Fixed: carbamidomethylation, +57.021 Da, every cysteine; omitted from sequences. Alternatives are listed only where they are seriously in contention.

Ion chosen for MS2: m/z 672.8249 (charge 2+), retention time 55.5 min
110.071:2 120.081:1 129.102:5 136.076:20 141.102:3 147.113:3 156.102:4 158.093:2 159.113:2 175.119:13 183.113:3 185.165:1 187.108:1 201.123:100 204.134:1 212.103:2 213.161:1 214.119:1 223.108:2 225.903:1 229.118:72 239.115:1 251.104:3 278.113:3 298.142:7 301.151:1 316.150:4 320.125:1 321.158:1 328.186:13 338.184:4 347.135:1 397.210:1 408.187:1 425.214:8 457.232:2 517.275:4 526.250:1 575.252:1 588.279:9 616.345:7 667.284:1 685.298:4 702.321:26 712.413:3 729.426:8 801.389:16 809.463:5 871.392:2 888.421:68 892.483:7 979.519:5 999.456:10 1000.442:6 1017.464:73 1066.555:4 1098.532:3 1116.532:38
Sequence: DIVESVNYSYR [99%]
Molecular formula: C59H89N15O21 | Monoisotopic mass: 1343.6357 Da | Mass error: -0.4 ppm | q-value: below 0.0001 | Source protein: glutamate synthase (NADH) (LOC101254281, A0A3Q7FKX4) | Location: 555-565 | Species: Solanum lycopersicum
What each peak is: imm. Y (136.08), y1-NH3 (158.09), int(SV-CO) (159.11), y1 (175.12), int(IV-CO) (185.17), int(SV) (187.11), a2 (201.12), int(IV) (213.16), int(VN) (214.12), int(YS-CO) (223.11), b2 (229.12), int(YS) (251.10), int(NY) (278.11), int(VES-H2O) (298.14), int(SVN) (301.15), int(VES) (316.15), y2-NH3 (321.16), b3 (328.19), y2 (338.18), y3-NH3 (408.19), y3 (425.21), b4 (457.23), b5-H2O (526.25), y4 (588.28), y5-NH3 (685.30), y5 (702.32), y6 (801.39), y7-NH3 (871.39), y7 (888.42), y8-H2O (999.46), y8-NH3 (1000.44), y8 (1017.46), y9 (1116.53)

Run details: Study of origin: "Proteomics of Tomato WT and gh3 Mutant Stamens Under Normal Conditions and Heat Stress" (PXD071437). Sample source (organism): Solanum lycopersicum. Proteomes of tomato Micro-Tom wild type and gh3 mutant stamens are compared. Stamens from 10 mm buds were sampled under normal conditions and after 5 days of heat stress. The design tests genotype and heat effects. Peptides were generated by digestion with trypsin. Instrument = Q Exactive.